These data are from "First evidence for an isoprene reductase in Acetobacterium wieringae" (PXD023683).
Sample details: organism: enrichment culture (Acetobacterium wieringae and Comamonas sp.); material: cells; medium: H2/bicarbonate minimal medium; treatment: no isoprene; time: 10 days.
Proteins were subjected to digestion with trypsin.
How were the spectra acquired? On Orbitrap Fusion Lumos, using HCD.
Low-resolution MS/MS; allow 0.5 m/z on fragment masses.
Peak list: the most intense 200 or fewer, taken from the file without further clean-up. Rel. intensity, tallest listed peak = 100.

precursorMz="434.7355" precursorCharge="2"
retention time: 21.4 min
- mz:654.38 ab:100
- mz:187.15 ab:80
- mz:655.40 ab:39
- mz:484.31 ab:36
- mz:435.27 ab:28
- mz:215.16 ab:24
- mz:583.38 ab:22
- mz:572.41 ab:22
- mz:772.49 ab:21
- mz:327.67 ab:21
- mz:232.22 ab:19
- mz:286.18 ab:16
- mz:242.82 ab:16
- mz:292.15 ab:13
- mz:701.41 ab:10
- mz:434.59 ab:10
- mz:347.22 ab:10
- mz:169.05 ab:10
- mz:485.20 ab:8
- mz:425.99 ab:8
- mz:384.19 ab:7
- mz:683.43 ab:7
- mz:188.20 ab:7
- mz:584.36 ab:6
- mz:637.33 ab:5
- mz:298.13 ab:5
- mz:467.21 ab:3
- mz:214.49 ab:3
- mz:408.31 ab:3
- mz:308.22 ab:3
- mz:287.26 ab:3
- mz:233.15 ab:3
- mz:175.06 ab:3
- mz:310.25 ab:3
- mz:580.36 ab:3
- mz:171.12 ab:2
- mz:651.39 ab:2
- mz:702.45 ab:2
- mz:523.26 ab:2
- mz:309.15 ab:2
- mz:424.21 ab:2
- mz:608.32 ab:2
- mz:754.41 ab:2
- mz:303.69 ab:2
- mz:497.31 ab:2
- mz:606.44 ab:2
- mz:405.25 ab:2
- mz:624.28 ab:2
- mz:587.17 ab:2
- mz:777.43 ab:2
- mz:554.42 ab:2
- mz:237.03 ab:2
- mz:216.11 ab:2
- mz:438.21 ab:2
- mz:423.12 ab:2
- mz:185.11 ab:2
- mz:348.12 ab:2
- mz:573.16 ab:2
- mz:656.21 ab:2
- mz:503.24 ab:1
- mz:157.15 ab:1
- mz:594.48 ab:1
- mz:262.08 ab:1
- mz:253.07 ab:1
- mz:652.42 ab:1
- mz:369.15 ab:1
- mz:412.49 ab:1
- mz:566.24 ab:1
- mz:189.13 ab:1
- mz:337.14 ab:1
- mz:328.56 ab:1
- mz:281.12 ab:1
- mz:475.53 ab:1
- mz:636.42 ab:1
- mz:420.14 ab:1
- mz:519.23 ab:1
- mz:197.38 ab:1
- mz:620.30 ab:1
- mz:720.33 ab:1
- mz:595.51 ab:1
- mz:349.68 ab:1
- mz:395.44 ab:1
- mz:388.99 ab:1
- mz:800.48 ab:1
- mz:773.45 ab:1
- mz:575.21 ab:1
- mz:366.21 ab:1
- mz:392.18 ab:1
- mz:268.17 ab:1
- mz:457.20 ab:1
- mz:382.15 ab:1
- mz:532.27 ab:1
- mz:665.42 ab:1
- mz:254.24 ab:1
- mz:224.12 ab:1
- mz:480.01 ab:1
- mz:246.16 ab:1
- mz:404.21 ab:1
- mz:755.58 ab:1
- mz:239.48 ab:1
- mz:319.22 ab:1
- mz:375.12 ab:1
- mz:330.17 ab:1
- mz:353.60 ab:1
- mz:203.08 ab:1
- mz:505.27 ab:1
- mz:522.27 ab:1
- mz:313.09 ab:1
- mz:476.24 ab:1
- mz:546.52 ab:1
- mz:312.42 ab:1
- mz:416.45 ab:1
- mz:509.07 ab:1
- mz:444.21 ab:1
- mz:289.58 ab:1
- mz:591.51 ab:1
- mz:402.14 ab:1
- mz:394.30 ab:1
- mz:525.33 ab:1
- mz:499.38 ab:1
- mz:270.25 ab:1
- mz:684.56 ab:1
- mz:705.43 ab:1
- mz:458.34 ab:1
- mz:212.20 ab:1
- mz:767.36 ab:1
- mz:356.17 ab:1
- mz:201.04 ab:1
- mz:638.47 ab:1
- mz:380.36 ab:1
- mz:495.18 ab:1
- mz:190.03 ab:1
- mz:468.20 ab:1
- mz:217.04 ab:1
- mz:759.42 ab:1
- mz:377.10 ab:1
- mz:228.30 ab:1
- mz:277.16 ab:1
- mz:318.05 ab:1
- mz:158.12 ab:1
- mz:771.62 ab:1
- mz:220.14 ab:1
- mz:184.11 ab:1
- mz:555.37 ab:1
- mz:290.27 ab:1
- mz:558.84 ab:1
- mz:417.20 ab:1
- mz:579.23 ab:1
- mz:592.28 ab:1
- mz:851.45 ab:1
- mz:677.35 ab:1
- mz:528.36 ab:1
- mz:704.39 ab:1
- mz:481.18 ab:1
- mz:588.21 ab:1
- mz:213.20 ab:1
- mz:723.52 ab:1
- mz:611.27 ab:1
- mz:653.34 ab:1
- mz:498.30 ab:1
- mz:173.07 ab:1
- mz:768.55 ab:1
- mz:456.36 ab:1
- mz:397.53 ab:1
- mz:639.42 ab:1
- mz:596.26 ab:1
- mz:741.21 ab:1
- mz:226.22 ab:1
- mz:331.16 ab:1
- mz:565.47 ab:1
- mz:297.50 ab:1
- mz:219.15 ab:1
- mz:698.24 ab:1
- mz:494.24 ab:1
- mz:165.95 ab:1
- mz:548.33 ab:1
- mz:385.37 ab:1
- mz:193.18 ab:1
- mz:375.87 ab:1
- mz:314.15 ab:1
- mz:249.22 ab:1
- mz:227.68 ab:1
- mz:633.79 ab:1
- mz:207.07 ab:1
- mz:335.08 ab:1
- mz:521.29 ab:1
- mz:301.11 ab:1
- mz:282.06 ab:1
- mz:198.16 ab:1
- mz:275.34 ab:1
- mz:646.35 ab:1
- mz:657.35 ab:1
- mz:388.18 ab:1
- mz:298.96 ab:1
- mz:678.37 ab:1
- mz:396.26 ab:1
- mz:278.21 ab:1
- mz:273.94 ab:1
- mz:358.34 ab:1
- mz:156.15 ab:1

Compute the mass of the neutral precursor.
The m/z less the proton mass (1.00728), all multiplied by 2, is 867.456 Da.

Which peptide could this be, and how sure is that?
TIAVHDGR
Assignment confidence: 0.99
Alternative assignments: -

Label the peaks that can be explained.
ion	m/z
y1	175.06
y2	232.22
y3	347.22
y4	484.31
y4²⁺	242.82
y5	583.38
y5²⁺	292.15
y6	654.38
y6²⁺	327.67
b2	215.16
b3	286.18
y4-NH3	467.21
a2	187.15
y4-NH3+i	468.20
y4+i	485.20
y5+i	584.36
y6+i	655.40

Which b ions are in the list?
b2 and b3.

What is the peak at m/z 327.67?
m/z 327.67 is identified as y6²⁺, representing the last 6 residues (AVHDGR), charge 2+.